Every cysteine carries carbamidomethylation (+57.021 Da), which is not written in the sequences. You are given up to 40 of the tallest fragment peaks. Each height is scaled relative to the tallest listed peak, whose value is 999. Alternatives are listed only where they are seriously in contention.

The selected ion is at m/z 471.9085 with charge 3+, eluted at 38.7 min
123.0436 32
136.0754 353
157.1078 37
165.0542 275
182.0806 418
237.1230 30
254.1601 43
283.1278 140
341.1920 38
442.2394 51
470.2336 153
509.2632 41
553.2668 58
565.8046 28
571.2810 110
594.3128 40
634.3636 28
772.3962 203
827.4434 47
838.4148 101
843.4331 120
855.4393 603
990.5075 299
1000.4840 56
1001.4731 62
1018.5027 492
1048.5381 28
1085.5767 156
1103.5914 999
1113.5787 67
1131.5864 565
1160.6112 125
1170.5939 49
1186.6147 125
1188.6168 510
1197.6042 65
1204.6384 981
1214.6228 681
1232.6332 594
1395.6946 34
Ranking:
* RPSETAGRYITY, 0.99
Modifications: none
Molecular formula: C62H96N18O20
Calculated monoisotopic mass: 1412.7048 Da
Error: -0.8 ppm
Matched intensity: 82%
Backbone bonds with an ion: 9 of 11
From protein: DNA-directed RNA polymerases I, II, and III subunit RPABC1 (POLR2E, P19388)
Protein positions: 195-206
Measured neutral mass: 1412.704 Da
Order not shown by the fragments: R1-P2, G7-R8
Marked peaks: 182.08 [y1], 283.13 [y2], 772.40 [y6], 843.43 [y7], 254.16 [b2], 341.19 [b3], 470.23 [b4], 571.28 [b5], 855.44 [b8], 1018.50 [b9], 1131.59 [b10], 1232.63 [b11], 553.27 [b5-18], 838.41 [b8-17], 1000.48 [b9-18], 1001.47 [b9-17], 1113.58 [b10-18], 1214.62 [b11-18], 442.24 [a4], 827.44 [a8], 990.51 [a9], 1103.59 [a10], 1204.64 [a11], 136.08 [Imm-Y]

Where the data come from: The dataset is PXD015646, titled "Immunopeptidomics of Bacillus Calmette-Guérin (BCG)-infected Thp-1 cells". Sample conditions: organism: Homo sapiens infected with Mycobacterium bovis BCG; strain: THP-1; material: macrophage-like cells (PMA-differentiated); treatment: infection with BCG-GFP; extract: HLA class I-bound peptides (W6/32 immunoprecipitation); fraction: pooled odd HPLC fractions. Data were acquired on peptides that had not been treated with a protease. Instrument = Orbitrap Fusion Lumos.